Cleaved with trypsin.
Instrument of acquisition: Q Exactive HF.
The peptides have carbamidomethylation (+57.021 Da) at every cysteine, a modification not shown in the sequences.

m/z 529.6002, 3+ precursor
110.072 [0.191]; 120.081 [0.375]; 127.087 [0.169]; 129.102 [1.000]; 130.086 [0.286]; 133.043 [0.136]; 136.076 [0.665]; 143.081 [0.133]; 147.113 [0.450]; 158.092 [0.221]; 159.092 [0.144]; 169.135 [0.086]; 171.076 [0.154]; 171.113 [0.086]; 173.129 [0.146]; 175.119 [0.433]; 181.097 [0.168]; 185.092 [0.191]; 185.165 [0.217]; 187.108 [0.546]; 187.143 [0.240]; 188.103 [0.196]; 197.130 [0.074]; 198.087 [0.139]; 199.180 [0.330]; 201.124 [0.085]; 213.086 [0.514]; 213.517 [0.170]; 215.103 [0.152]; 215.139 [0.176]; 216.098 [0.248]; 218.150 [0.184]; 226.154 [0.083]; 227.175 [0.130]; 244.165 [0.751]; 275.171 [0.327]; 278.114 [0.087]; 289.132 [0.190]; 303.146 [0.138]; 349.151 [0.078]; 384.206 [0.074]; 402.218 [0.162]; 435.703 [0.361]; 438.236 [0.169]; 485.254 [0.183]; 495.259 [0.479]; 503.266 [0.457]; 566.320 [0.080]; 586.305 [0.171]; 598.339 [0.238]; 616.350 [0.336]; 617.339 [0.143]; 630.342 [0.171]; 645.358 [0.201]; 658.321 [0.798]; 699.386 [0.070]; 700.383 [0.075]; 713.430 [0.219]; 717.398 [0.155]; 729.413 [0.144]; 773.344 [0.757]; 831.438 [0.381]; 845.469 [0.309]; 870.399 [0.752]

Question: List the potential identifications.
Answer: {"CKLTITPDYGYGAK": 0.99}

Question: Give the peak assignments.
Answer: {"129.102": "y(1)-H2O", "130.086": "y(1)-NH3", "133.043": "a(1)", "136.076": "Imm-Y", "147.113": "y(1)", "185.092": "int PD-CO", "187.143": "int LT-CO", "197.130": "int LT-H2O", "201.124": "y(2)-NH3", "213.086": "int PD", "215.139": "int LT", "218.150": "y(2)", "275.171": "y(3)", "278.114": "int GYG", "289.132": "b(2)", "349.151": "int GYGA", "384.206": "b(3)-H2O", "402.218": "b(3)", "435.703": "y(8) 2+", "438.236": "y(4)", "485.254": "b(4)-H2O", "495.259": "y(5)", "503.266": "b(4)", "598.339": "b(5)-H2O", "616.350": "b(5)", "658.321": "y(6)", "699.386": "b(6)-H2O", "717.398": "b(6)", "773.344": "y(7)", "870.399": "y(8)"}

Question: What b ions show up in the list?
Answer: b2, b3, b4, b5 and b6.

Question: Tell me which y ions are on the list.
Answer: y1, y2, y3, y4, y5, y6, y7 and y8.

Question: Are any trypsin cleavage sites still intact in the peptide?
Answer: 1 altogether: after K2.